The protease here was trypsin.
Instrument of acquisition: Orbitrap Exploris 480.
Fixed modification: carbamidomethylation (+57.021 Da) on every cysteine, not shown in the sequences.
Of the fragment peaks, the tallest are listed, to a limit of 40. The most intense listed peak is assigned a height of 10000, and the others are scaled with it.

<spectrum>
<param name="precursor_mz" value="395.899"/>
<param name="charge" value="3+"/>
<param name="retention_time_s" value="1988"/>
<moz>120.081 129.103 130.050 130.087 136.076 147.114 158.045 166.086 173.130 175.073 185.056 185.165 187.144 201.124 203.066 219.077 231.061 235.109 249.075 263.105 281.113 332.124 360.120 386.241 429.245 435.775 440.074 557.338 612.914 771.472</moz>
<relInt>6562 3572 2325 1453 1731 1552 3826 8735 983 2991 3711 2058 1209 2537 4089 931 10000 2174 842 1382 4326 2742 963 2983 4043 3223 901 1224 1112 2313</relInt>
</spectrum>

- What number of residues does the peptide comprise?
  It has 11 residues.

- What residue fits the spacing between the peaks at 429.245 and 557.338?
  The match is lysine (K): gap 128.093, residue mass 128.095.

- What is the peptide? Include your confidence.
    DSLVTLKPGQK [secure]

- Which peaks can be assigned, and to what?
  y(1)-H2O at 129.103, y(1)-NH3 at 130.087, y(1) at 147.114, a(2) at 175.073, b(2)-H2O at 185.056, b(2) at 203.066, y(7)^2+ at 386.241, y(4) at 429.245, y(8)^2+ at 435.775, y(5) at 557.338, y(7) at 771.472